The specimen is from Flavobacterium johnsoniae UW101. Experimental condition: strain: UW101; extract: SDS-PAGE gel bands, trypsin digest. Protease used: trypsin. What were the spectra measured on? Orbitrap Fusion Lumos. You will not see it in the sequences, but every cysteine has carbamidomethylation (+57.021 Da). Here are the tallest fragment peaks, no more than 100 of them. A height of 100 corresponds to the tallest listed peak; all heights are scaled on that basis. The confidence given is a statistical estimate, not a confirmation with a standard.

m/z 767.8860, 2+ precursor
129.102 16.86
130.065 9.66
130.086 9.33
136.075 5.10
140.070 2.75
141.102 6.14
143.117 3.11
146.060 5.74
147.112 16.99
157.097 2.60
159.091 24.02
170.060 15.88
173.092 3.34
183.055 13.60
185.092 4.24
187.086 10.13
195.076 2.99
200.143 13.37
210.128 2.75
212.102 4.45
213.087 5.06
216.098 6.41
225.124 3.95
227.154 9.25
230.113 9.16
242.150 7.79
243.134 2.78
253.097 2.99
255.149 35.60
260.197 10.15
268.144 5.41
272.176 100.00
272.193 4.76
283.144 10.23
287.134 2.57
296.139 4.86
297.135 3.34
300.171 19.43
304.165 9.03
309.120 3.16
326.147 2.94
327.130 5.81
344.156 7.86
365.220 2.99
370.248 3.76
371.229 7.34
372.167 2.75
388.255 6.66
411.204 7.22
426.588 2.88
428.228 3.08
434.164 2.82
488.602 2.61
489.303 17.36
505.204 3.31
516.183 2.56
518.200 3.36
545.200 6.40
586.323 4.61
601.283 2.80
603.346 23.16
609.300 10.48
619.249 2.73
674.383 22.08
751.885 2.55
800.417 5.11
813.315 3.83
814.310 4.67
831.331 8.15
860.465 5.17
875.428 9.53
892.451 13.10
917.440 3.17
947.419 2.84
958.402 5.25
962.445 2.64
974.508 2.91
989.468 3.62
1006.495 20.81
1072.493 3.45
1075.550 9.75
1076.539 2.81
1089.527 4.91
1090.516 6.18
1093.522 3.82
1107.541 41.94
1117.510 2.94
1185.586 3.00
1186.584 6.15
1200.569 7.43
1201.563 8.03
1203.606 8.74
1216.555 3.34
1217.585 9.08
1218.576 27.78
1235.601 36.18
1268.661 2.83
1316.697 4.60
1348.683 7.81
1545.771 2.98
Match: WIQTNW(+31.99)ANTQIK 90%
Explained intensity: 60%
Bond coverage: 11 of 11
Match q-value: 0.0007
Source protein: Candidate alpha amylase Glycoside hydrolase family 13 (Fjoh_1948, A5FII4)
Protein positions: 434-445
Protein's organism: Flavobacterium johnsoniae
Neutral mass: 1533.757 Da
Fragment assignments:
* 147.112 = y1
* 260.197 = y2
* 388.255 = y3
* 489.303 = y4
* 603.346 = y5
* 674.383 = y6
* 892.451 = y7
* 1006.495 = y8
* 1107.541 = y9
* 1235.601 = y10
* 1348.683 = y11
* 300.171 = b2
* 428.228 = b3
* 129.102 = y1-H2O
* 130.086 = y1-NH3
* 371.229 = y3-NH3
* 586.323 = y5-NH3
* 875.428 = y7-NH3
* 989.468 = y8-NH3
* 1089.527 = y9-H2O
* 1090.516 = y9-NH3
* 1217.585 = y10-H2O
* 1218.576 = y10-NH3
* 609.300 = y10-H2O 2+
* 411.204 = b3-NH3
* 272.176 = a2
* 212.102 = int QT-H2O
* 216.098 = int TN
* 230.113 = int QT
* 242.150 = int IQ
* 287.134 = int ANT
* 326.147 = int QTN-H2O
* 344.156 = int QTN
* 434.164 = int TNW(+31.99)
* 505.204 = int TNW(+31.99)A
* 518.200 = int NW(+31.99)AN
* 159.091 = immonium W